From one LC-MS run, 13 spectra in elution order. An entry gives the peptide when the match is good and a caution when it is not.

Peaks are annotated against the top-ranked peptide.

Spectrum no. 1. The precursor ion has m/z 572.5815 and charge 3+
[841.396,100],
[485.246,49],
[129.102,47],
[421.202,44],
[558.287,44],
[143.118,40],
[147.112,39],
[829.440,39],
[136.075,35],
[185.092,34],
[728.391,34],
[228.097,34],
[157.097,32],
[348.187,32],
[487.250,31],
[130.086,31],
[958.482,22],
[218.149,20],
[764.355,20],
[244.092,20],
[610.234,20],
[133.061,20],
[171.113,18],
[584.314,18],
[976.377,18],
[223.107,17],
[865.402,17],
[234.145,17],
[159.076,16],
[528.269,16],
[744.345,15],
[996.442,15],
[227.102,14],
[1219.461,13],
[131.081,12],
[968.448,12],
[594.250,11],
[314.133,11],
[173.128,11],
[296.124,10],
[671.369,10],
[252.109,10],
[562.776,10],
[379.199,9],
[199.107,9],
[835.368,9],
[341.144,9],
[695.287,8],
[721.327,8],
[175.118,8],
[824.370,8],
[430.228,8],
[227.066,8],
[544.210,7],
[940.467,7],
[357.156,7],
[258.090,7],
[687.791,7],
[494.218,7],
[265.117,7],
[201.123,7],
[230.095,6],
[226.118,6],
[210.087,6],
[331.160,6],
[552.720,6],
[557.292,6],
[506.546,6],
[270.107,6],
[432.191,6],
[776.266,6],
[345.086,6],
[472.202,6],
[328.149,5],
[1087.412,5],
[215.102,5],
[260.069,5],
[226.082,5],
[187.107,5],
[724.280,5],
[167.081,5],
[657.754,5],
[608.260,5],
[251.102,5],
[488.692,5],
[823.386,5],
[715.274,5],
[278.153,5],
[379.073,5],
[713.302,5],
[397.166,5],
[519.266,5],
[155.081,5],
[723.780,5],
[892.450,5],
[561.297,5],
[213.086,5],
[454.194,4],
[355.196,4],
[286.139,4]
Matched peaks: y1-H2O 129.102, y1-NH3 130.086, Y immonium 136.075, y1 147.112, y3++ 199.107, y2 234.145, a2 265.117, y3-H2O 379.199, y8-H2O++ 494.218, y7-H2O 824.370
Hits:
* YEEC(cam)KYEGC(cam)VYSK at M+1 (less likely)
Observed mass: 1714.723 Da (M+1 peak)

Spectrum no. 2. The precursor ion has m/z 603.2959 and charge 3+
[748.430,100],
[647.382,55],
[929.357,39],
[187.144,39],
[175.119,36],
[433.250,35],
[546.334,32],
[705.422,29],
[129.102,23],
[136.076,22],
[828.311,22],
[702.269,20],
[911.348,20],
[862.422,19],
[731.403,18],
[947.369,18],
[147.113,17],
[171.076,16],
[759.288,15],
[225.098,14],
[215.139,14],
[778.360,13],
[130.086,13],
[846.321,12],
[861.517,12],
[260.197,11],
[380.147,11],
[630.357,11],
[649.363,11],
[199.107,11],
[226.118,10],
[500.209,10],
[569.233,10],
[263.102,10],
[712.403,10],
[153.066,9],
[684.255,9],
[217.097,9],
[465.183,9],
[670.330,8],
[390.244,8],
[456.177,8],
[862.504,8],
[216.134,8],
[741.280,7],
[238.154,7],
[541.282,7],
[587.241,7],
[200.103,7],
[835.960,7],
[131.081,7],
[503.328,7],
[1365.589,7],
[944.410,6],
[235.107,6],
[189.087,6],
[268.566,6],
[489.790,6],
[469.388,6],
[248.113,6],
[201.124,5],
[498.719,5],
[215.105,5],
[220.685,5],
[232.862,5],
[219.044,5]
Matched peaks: internal ST-H2O 171.076, y1 175.119, internal TI-CO 187.144, internal ST 189.087, internal TI 215.139, b2 225.098, b8++ 380.147, y3 433.250, b10-H2O++ 465.183, b5 500.209, y4 546.334, b6-H2O 569.233, b6 587.241, y5-NH3 630.357, y5 647.382, b7-H2O 684.255, b7 702.269, y6-NH3 731.403, b8-H2O 741.280, y6 748.430, b8 759.288, b9-H2O 828.311, b9 846.321, y7 861.517, b10-H2O 929.357, b10 947.369
Hits:
* HSSTSSDGSTITTITR(cit)R (highly likely)
Calculated mass: 1806.8708 Da | Observed mass: 1806.866 Da

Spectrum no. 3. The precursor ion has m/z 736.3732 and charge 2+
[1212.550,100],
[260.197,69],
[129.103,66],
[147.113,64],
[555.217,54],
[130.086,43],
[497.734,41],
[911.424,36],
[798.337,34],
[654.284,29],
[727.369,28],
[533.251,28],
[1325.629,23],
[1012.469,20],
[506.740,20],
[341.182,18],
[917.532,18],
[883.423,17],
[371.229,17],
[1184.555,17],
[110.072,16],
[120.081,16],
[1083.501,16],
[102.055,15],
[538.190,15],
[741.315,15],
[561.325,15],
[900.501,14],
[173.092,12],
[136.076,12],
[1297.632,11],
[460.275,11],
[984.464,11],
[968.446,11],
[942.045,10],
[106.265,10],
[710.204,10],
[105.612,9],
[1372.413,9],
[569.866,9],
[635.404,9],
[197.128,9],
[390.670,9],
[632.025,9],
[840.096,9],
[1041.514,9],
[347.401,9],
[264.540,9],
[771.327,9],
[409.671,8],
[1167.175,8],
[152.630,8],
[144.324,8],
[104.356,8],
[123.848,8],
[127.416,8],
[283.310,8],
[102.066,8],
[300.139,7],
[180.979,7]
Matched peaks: E immonium 102.055, y1-H2O 129.103, y1-NH3 130.086, y1 147.113, internal TA 173.092, y2 260.197, y3-H2O 371.229, b8-H2O++ 390.670, y4 460.275, b10-H2O++ 497.734, b10++ 506.740, b11-H2O++ 533.251, b5-NH3 538.190, b5 555.217, y5 561.325, b6 654.284, precursor-H2O++ 727.369, b7 741.315, b8 798.337, a9 883.423, y9-NH3 900.501, b9 911.424, y9 917.532, b10 1012.469, b11 1083.501, a12 1184.555, b12 1212.550, y13-H2O 1297.632, b13 1325.629
Hits:
* RN(-nh3)GEDVSGLTAELK (more likely than not)
Observed mass: 1470.732 Da

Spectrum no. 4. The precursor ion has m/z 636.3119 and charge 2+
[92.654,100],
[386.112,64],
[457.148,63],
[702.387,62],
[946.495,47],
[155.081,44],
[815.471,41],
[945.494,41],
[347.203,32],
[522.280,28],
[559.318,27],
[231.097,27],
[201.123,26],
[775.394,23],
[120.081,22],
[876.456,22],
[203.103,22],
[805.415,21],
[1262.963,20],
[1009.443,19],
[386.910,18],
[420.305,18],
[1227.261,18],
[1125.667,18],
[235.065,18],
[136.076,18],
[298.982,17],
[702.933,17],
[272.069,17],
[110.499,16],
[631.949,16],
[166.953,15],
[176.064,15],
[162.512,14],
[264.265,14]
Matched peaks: b2 272.069, y3 347.203, b3 386.112, b4 457.148, y6 702.387, y7 815.471, b9-NH3 1009.443
Hits:
* C(cam)Q(-nh3)NALQQVTAR (about even)
* C(cam)QN(-nh3)ALQQVTAR (less likely)
Same sequence; the site is what is uncertain.
Observed mass: 1270.609 Da

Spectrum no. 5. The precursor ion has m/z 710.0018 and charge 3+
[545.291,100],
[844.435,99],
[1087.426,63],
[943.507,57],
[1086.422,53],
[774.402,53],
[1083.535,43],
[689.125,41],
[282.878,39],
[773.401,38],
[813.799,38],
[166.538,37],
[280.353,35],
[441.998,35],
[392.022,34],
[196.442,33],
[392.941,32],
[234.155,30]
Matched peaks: y5 545.291, y7 773.401, y8 844.435, y9 943.507, b10 1086.422, b10 M+1 1087.426
Hits:
* PANSEELDDDVVADLPAETK (highly likely)
Calculated mass: 2126.9855 Da | Observed mass: 2126.984 Da

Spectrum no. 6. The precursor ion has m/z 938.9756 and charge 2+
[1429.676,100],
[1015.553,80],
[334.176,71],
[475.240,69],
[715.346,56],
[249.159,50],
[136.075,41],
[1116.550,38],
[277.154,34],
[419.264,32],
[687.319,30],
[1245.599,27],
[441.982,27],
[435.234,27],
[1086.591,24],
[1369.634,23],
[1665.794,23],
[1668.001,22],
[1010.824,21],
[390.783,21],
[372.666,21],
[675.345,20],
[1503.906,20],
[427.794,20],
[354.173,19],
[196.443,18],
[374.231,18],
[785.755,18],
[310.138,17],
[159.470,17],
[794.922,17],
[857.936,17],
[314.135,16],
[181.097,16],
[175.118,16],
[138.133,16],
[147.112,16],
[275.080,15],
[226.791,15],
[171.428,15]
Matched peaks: Y immonium 136.075, y1 175.118, a2 249.159, b2 277.154, internal PSE 314.135, b3 334.176, y3 475.240, y5 687.319, y12++ 715.346, y9 1116.550, y10 1245.599, y12 1429.676
Hits:
* YLGLPSEGPFKPDHYR at M+1 (almost certain)
Calculated mass: 1874.9315 Da | Observed mass: 1875.937 Da (M+1 peak)

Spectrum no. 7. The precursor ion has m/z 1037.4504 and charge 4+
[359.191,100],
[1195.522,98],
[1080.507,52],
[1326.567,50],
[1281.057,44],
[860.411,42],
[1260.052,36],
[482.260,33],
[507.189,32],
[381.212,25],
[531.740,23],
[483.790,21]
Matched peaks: y3 381.212, y4 482.260, internal DPYM 507.189, y7 860.411, y10 1195.522, b25++ 1281.057, y11 1326.567
Hits:
* GDLTGGMTQHYARSEVVHGGGN(deam)GYDPYMDGYNTYTFSK (about even)
Observed mass: 4145.772 Da

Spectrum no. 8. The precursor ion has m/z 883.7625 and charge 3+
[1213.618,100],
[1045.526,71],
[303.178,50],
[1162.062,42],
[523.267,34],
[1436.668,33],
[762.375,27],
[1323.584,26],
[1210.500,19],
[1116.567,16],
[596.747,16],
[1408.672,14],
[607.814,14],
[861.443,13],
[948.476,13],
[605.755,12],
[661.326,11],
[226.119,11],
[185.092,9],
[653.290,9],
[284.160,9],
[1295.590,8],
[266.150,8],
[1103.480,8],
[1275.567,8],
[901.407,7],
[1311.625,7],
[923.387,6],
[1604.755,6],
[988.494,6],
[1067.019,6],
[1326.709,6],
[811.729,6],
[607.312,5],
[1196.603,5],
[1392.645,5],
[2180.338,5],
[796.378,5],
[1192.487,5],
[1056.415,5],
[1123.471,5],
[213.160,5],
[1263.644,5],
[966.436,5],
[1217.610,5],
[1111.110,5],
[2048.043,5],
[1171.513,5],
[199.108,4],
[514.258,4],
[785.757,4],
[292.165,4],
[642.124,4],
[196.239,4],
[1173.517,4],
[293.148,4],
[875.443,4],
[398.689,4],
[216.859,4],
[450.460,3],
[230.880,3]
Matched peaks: internal PS 185.092, b2 199.108, internal PQ 226.119, internal PAP 266.150, internal PSV 284.160, y3 303.178, y11-H2O++ 514.258, y11++ 523.267, y13++ 607.312, y7 661.326, y8 762.375, y9 861.443, b8 901.407, y10 948.476, y11 1045.526, y12 1116.567, b10 1123.471, y23++ 1162.062, b11-H2O 1192.487, y13-NH3 1196.603, b11 1210.500, y13 1213.618, a12 1295.590, b12 1323.584, y14 1326.709, a13 1408.672, b13 1436.668, b15 1604.755
Hits:
* TPQPSQFDAESILPAPSVTGSVDGAR, carrying a sodium ion in place of a proton (+21.982 Da) at an undetermined site (highly likely)
Observed mass: 2648.266 Da

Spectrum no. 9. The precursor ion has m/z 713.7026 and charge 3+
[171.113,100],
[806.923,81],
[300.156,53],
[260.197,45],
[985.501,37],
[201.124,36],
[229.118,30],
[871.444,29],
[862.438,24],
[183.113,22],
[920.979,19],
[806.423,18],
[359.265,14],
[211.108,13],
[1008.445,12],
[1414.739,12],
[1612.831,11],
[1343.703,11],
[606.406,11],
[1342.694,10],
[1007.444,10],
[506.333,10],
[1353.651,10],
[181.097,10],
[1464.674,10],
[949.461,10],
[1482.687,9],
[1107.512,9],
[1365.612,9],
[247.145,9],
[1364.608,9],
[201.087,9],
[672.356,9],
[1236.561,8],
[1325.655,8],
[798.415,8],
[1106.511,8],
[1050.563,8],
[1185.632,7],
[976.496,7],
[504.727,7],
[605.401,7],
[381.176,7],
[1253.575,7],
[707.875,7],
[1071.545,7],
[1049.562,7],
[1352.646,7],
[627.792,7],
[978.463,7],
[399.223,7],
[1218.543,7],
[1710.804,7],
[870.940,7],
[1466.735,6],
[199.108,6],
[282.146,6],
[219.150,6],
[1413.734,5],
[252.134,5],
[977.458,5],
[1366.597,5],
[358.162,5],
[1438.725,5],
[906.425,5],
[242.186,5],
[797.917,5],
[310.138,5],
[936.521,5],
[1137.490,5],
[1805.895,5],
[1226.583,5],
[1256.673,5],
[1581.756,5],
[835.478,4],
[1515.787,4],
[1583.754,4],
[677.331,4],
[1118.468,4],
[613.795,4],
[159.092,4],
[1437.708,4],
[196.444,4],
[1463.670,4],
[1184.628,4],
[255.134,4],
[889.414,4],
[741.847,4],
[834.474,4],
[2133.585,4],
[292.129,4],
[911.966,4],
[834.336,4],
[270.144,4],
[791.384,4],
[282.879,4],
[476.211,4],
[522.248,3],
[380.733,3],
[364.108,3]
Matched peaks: none made
Hits: unassigned
Observed mass: 2138.086 Da

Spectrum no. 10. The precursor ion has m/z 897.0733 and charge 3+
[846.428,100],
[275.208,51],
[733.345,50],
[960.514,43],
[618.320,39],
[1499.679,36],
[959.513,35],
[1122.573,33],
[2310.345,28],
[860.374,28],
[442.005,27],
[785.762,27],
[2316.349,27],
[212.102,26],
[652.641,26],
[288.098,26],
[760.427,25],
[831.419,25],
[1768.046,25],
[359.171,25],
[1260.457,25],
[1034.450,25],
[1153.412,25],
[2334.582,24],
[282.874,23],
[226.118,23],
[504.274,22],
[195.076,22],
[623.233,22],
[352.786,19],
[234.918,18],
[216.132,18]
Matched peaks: b2-NH3 195.076, b2 212.102, y2 275.208, b3 359.171, y5 504.274, y6 618.320, y7 733.345, y8 846.428, b7 860.374, y9 959.513, y10 1122.573
Hits:
* NPFQQNMLSMSEC(cam)YILDNGGN(deam)KK (more likely than not)
Observed mass: 2688.198 Da

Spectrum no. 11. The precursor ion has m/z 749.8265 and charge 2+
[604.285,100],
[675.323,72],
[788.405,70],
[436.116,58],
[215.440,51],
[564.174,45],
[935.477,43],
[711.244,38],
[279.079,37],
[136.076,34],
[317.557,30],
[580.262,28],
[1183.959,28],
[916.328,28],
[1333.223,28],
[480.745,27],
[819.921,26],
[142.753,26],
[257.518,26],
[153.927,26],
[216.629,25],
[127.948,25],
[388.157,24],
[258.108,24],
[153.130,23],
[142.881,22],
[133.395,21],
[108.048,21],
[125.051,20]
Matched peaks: Y immonium 136.076, internal EQ 258.108, a2 279.079, b3 436.116, b4 564.174, y5 604.285, y6 675.323, b5 711.244, y7 788.405, y8 935.477
Hits:
* C(pyrocam)YEQFLAPTC(cam)AR (about even)
Observed mass: 1497.638 Da

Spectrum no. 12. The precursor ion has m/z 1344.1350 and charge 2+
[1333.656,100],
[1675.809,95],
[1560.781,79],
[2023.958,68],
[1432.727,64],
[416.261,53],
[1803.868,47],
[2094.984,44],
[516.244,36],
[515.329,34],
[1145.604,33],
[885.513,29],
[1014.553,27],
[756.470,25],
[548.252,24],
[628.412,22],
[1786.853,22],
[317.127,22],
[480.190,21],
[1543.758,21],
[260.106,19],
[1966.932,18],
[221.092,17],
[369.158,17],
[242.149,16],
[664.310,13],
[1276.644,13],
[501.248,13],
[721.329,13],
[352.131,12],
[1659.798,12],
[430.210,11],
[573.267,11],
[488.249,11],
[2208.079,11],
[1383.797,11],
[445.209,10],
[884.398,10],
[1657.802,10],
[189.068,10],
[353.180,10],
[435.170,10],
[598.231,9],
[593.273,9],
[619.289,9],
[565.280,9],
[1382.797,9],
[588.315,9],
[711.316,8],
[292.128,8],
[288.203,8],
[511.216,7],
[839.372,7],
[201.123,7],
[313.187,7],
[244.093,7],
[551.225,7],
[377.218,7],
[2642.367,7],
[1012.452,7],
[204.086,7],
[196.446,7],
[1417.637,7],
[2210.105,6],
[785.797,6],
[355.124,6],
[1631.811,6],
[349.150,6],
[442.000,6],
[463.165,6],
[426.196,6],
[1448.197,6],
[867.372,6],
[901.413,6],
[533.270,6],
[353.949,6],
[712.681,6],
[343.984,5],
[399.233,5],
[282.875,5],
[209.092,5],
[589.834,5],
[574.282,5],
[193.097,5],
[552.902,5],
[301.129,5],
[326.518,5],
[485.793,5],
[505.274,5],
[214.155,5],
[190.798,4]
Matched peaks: internal GM 189.068, a2 193.097, internal QL-CO 214.155, b2 221.092, internal QL 242.149, internal QN(deam) 244.093, internal MQ 260.106, y2 288.203, internal YQ 292.128, internal QLA 313.187, internal GMQ 317.127, internal GYQ 349.150, b3 352.131, y3-NH3 399.233, y3 416.261, internal GMQL 430.210, b4-NH3 463.165, b4 480.190, y4 515.329, a5 565.280, b5 593.273, y5 628.412, b6 664.310, b7 721.329, y6 756.470, b8-NH3 867.372, b8 884.398, y7 885.513, b9 1012.452, y8 1014.553, y9 1145.604, y10 1276.644, y11 1333.656, y12 1432.727, y13-NH3 1543.758, y13 1560.781, y14-H2O 1657.802, y14 1675.809, y15-NH3 1786.853, y15 1803.868, y16 1966.932, y17 2023.958, y18 2094.984, y19 2208.079
Hits:
* YGMQLAGYQN(deam)QVGMMEEQLVQLR (almost certain)
Calculated mass: 2686.2553 Da | Observed mass: 2686.255 Da

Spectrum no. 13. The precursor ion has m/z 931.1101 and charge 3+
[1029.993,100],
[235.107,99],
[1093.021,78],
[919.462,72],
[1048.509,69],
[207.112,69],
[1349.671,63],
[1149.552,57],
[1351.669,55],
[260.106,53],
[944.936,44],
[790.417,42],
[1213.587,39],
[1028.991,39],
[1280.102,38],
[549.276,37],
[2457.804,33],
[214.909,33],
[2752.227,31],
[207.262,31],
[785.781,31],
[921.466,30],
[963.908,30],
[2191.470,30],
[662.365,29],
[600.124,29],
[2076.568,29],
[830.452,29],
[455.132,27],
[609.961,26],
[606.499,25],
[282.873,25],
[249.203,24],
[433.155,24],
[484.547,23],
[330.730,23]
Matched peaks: none made
Hits: unidentified
Observed mass: 2790.308 Da

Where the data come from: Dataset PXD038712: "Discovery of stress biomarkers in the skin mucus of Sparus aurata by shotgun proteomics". Organism(s): Sparus aurata. The peptides result from digestion with trypsin. The data come from Q Exactive.